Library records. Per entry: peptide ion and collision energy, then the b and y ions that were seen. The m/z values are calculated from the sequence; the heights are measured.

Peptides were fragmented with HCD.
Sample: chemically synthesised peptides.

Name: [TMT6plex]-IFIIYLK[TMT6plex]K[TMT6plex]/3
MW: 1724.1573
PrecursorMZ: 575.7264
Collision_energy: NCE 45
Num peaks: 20
343.254 90 b1
367.270 4 y2(2+)
376.276 55 y1
423.812 7 y3(2+)
490.323 100 b2
505.344 17 y4(2+)
561.886 15 y5(2+)
603.407 79 b3
618.428 9 y6(2+)
675.452 2 b7(2+)
691.962 10 y7(2+)
716.491 48 b4
733.534 21 y2
846.618 15 y3
879.554 27 b5
992.638 9 b6
1009.681 28 y4
1122.765 16 y5
1235.849 4 y6
1382.918 2 y7

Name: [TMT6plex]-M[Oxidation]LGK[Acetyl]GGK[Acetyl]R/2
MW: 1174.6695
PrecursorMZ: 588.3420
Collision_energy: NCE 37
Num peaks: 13
175.119 100 y1
345.224 7 y2
359.212 2 b4(2+)
377.206 30 b1
402.246 9 y3
459.267 28 y4
490.290 8 b2
629.373 11 y5
686.394 52 y6
717.417 10 b4
774.438 4 b5
799.478 52 y7
831.460 6 b6

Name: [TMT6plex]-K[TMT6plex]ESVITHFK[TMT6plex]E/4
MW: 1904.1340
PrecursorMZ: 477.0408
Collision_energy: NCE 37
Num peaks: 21
148.060 2 y1
294.218 2 b1(2+)
326.697 1 y3(2+)
358.739 7 b2(2+)
395.226 21 y4(2+)
402.255 26 b3(2+)
418.592 12 b7(3+)
445.750 4 y5(2+)
451.789 75 b4(2+)
467.615 3 b8(3+)
502.292 1 y6(2+)
505.318 74 y2
508.331 81 b5(2+)
558.855 100 b6(2+)
627.385 11 b7(2+)
652.387 64 y3
789.446 9 y4
890.493 3 y5
902.571 2 b4
1015.655 2 b5
1116.703 2 b6

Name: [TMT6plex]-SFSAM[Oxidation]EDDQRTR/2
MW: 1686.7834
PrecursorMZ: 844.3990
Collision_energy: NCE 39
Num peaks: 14
175.119 47 y1
276.167 23 y2
317.202 53 b1
432.268 12 y3
464.271 40 b2
551.303 39 b3
560.326 100 y4
622.340 45 b4
675.353 64 y5
757.343 17 b11(2+)
769.375 64 b5
790.380 38 y6
1013.445 13 b7
1128.472 14 b8

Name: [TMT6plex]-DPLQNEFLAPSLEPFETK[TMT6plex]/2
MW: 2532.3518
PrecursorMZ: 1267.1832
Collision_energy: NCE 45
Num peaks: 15
345.197 100 b1
376.276 20 y1
442.250 16 b2
477.323 18 y2
555.334 14 b3
606.366 6 y3
683.393 11 b4
753.434 3 y4
797.435 9 b5
850.487 12 y5
926.478 11 b6
1046.562 2 y16(2+)
1073.547 5 b7
1186.631 2 b8
1276.699 1 y9

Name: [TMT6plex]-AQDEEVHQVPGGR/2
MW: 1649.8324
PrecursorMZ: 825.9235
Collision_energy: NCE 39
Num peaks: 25
175.119 20 y1
232.140 3 y2
289.162 4 y3
301.207 36 b1
386.215 100 y4
429.266 17 b2
485.283 25 y5
519.756 30 b7(2+)
544.293 63 b3
583.786 44 b8(2+)
613.342 18 y6
633.320 11 b9(2+)
673.335 19 b4
750.401 26 y7
802.378 60 b5
849.469 21 y8
901.446 53 b6
978.512 13 y9
1038.505 20 b7
1107.554 32 y10
1166.564 20 b8
1222.581 7 y11
1265.632 11 b9
1350.640 8 y12
1476.728 5 b12

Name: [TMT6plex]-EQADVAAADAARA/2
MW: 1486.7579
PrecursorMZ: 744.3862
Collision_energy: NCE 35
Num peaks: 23
246.156 4 y2
317.193 20 y3
359.213 36 b1
388.230 100 y4
487.271 20 b2
503.257 5 y5
558.308 8 b3
574.294 4 y6
645.331 7 y7
673.335 55 b4
699.862 10 b12(2+)
716.369 10 y8
772.404 21 b5
815.437 30 y9
843.441 19 b6
914.478 10 b7
930.464 6 y10
985.515 4 b8
1001.501 7 y11
1100.542 21 b9
1129.560 8 y12
1171.579 2 b10
1242.616 3 b11

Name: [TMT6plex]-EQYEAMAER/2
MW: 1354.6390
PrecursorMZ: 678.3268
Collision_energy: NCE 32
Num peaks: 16
175.119 100 y1
304.162 4 y2
359.213 40 b1
375.199 6 y3
487.271 23 b2
506.239 5 y4
577.276 46 y5
650.335 20 b3
706.319 11 y6
779.377 57 b4
850.414 74 b5
869.382 24 y7
981.455 47 b6
997.441 38 y8
1052.492 44 b7
1181.535 51 b8

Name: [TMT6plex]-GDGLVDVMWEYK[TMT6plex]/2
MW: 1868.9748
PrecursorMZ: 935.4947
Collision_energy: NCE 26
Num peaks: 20
287.192 7 b1
376.276 37 y1
402.219 75 b2
459.240 8 b3
539.339 61 y2
572.324 29 b4
668.382 23 y3
671.393 33 b5
786.419 100 b6
854.461 30 y4
885.488 36 b7
985.501 34 y5
1016.528 30 b8
1084.570 71 y6
1199.597 29 y7
1202.608 14 b9
1298.665 15 y8
1331.650 32 b10
1468.771 37 y10
1494.714 11 b11

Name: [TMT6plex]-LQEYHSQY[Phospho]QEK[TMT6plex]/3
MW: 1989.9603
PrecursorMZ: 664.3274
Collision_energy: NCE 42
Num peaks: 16
343.254 23 b1
376.276 48 y1
450.742 19 b5(2+)
471.313 28 b2
494.258 16 b6(2+)
505.318 28 y2
558.288 8 b7(2+)
600.355 100 b3
614.782 4 y7(2+)
633.377 23 y3
679.803 3 b8(2+)
743.832 3 b9(2+)
763.419 71 b4
876.407 14 y4
900.478 9 b5
1091.497 11 y6

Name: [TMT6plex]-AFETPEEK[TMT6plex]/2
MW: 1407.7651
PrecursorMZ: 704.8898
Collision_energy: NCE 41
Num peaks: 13
301.207 72 b1
376.276 82 y1
448.276 36 b2
505.318 39 y2
577.318 91 b3
634.361 20 y3
678.366 50 b4
731.414 100 y4
832.461 24 y5
904.461 15 b6
961.504 15 y6
1033.504 17 b7
1108.572 17 y7